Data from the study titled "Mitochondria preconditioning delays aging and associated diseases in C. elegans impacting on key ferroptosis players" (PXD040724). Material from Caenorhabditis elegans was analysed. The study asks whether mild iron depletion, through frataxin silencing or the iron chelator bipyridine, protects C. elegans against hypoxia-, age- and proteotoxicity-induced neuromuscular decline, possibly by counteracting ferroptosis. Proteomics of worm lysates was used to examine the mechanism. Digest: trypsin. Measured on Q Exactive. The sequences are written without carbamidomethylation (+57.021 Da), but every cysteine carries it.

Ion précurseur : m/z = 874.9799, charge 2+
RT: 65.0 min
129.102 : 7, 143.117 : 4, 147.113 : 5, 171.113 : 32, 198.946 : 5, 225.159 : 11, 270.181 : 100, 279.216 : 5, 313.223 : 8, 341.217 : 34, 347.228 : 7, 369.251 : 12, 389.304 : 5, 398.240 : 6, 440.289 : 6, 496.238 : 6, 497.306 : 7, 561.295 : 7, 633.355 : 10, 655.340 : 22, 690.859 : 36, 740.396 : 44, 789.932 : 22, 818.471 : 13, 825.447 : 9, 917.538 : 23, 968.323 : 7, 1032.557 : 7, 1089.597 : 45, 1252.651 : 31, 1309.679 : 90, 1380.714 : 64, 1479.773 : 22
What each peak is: 147.113: y1 +K; 347.228: y3 +SL; 633.355: y7; 818.471: y9 +GK; 917.538: y10 +V; 1032.557: y11 +D; 1089.597: y12 +G; 1252.651: y13 +Y; 1309.679: y14 +G; 655.340: y14²⁺; 1380.714: y15 +A; 690.859: y15²⁺; 1479.773: y16 +V; 740.396: y16²⁺; 789.932: y17²⁺ +V; 825.447: y18²⁺ +A; 171.113: b2 +VA; 270.181: b3 +V; 369.251: b4 +V; 440.289: b5 +A; 497.306: b6 +G; 129.102: y1-H2O; 143.117: a2; 341.217: internal AVVA
Potential peptides:
  VAVVAGYGDVGKGSAASLK	0.99
PTMs: none
Error: -0.9 ppm
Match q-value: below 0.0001
From protein: Adenosylhomocysteinase (ahcy-1, P27604)
Taxon: Caenorhabditis elegans